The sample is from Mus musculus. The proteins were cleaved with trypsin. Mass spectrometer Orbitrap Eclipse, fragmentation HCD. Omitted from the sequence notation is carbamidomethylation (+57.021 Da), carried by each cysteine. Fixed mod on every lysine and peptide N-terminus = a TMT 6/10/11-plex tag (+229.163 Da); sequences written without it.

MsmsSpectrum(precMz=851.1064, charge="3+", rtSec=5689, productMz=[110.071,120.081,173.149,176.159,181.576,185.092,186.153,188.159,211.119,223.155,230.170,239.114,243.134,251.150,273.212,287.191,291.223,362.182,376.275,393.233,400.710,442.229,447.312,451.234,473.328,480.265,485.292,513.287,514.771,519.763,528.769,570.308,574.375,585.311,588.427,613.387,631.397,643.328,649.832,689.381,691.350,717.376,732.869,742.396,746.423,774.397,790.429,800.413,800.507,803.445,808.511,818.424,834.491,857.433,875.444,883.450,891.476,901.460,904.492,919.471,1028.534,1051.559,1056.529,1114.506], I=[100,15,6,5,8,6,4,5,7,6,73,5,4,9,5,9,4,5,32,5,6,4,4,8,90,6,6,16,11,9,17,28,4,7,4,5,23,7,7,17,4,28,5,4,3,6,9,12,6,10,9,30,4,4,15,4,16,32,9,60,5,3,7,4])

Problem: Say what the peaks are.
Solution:
ion	m/z
y1 +K	376.275
y2 +P	473.328
y3 +T	574.375
y4 +G	631.397
y5 +D	746.423
y6 +G	803.445
y7 +T	904.492
y8 +F	1051.559
b1 +G	287.191
b3 +PE	513.287
b4 +G	570.308
b5 +F	717.376
b6 +T	818.424
b7 +T	919.471
b8 +H	1056.529
b8++	528.769
b9++ +L	585.311
b10++ +E	649.832
y4-H2O	613.387
b6-H2O	800.413
b7-H2O	901.460
b8-H2O++	519.763
b11-H2O++	691.350
a3	485.292
a5	689.381
a6	790.429
a7	891.476
a8	1028.534
internal TH-CO	211.119
internal HL-CO	223.155
internal TH	239.114
internal LE	243.134
internal HL	251.150
imm H	110.071
imm F	120.081
cleaved tag	230.170

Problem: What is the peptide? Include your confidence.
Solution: GPEGFTTHLETTFTGDGTPK (confidence 0.99)
Probably co-isolated: YSYVCPDLVK, 2+, precursor 851.46. Ions: b2 480.265, y3 588.427, b3 643.328, b4 742.396, y5 800.507, b7 1114.506